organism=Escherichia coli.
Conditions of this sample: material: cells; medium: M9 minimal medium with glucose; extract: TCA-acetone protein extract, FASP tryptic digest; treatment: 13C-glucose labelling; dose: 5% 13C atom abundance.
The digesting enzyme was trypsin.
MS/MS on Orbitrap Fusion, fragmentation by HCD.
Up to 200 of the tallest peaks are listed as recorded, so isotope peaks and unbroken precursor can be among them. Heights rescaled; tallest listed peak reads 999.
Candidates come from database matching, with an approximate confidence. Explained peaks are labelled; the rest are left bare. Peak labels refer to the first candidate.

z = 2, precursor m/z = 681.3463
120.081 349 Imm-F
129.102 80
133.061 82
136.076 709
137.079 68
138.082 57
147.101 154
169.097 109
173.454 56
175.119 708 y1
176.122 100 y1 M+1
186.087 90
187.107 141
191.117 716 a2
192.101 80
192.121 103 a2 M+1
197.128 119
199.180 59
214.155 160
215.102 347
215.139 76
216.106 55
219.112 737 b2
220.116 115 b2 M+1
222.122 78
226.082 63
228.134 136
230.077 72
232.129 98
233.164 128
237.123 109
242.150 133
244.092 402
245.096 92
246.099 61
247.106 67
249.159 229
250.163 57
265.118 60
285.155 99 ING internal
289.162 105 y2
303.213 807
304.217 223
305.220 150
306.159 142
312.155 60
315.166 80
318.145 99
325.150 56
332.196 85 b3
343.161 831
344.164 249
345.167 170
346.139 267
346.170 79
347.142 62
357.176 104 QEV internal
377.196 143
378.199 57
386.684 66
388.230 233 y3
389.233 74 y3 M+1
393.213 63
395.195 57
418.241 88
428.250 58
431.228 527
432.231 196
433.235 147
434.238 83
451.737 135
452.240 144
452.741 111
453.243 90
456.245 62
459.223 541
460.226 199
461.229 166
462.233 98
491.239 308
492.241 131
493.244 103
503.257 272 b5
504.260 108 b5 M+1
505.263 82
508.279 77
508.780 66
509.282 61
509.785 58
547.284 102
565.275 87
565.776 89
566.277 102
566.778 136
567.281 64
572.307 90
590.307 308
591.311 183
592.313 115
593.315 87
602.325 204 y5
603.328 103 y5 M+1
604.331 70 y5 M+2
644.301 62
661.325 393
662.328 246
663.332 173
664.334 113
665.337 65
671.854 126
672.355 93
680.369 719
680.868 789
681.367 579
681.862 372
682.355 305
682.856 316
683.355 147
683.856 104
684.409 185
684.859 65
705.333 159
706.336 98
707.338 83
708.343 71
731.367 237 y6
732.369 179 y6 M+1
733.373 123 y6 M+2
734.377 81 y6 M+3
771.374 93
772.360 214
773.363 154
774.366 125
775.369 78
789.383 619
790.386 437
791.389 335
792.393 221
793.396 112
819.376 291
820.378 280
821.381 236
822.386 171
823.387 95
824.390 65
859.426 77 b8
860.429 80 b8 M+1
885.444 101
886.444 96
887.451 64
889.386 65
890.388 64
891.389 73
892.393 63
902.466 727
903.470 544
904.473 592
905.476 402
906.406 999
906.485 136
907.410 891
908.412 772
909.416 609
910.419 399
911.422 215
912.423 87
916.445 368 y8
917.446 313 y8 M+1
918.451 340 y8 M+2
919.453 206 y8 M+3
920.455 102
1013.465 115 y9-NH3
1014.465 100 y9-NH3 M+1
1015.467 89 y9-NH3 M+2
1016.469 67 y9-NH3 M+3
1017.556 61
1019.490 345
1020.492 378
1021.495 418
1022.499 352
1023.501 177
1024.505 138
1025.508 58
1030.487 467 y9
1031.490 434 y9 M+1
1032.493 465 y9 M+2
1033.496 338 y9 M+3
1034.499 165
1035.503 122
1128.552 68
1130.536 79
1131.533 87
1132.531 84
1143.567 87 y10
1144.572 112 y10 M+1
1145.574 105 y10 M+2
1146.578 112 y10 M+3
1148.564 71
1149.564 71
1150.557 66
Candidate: AFINGQEVDVNR
Est. probability: 99%
Modifications: none | Formula: C58H92N18O20 | Theoretical neutral mass: 1360.6735 Da | Precursor mass error: +3.3 ppm | Intensity explained: 22% | Cleavages seen: 10 of 11 | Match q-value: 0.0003 | From protein: Probable L,D-transpeptidase ErfK/SrfK (erfK, P39176) | Residues: 276-287 | Taxon: Escherichia coli
Probably co-isolated: VDQLSNDVNAMR, 2+, precursor 681.33. Ions: 215.102 is b2 | 306.159 is y2 | 343.161 is b3 | 377.196 is y3 | 456.245 is b4 | 491.239 is y4 | 590.307 is y5 | 705.333 is y6 | 819.376 is y7 | 906.406 is y8 | 1019.490 is y9